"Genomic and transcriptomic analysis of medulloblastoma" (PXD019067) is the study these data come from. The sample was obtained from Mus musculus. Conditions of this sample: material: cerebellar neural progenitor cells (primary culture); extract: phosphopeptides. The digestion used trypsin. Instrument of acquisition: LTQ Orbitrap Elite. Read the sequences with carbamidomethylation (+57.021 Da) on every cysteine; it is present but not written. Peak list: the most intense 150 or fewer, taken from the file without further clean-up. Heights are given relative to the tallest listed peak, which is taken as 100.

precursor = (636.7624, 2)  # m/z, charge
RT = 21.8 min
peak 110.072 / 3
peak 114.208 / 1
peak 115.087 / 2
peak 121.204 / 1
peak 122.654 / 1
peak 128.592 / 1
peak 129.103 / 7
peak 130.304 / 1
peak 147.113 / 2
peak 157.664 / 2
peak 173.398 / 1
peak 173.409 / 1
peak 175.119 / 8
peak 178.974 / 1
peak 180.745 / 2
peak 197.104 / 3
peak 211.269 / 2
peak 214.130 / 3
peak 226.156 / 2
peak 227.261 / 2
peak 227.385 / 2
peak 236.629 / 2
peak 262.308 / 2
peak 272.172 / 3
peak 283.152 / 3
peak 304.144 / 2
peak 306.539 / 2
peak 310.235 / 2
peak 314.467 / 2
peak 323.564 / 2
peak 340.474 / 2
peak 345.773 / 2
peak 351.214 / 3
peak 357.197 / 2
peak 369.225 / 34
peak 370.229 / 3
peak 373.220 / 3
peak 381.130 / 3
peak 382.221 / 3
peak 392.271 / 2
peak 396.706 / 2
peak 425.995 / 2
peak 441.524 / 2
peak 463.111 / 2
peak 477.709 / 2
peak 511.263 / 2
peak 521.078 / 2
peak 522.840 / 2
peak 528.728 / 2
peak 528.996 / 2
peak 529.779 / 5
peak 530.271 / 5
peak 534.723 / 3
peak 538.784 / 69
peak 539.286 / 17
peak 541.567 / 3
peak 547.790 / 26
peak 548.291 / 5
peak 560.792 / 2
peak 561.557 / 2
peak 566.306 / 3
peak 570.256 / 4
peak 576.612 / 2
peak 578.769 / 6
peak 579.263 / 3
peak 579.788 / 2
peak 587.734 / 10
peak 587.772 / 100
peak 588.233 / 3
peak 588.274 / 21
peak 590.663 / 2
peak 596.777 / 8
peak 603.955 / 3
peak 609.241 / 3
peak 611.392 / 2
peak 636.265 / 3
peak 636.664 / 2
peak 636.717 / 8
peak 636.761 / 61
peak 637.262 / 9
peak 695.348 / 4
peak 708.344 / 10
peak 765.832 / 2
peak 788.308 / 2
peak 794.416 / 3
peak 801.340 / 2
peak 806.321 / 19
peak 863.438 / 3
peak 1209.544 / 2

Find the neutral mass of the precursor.
(m/z − 1.00728) × 2 = 1271.510 Da.

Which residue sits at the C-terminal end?
R, arginine.

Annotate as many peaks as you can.
y1 (175.119), y2 (272.172), y3 (369.225), b2 (214.130), b3 (381.130), b5 (609.241), y3-H2O (351.214), y5-H3PO4 (566.306), y6-H3PO4 (695.348), y7-H3PO4 (794.416), b2-NH3 (197.104), b3-H3PO4 (283.152), b4-H3PO4 (382.221), b5-H3PO4 (511.263), b7-H3PO4 (806.321), prec-H3PO4^2 (587.772), prec^2 (636.761), y3+i (370.229), prec-H3PO4^2+i (588.274), prec^2+i (637.262)

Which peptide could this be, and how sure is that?
GRS[+79.9663]VEQS[+79.9663]PPR (prob. 0.99)

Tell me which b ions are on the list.
b2, b3 and b5.

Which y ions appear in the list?
y1, y2 and y3.

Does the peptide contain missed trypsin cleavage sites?
1, C-terminal to R2.

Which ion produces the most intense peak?
Identity of m/z 587.772: prec-H3PO4^2 - the whole peptide after loss of phosphoric acid.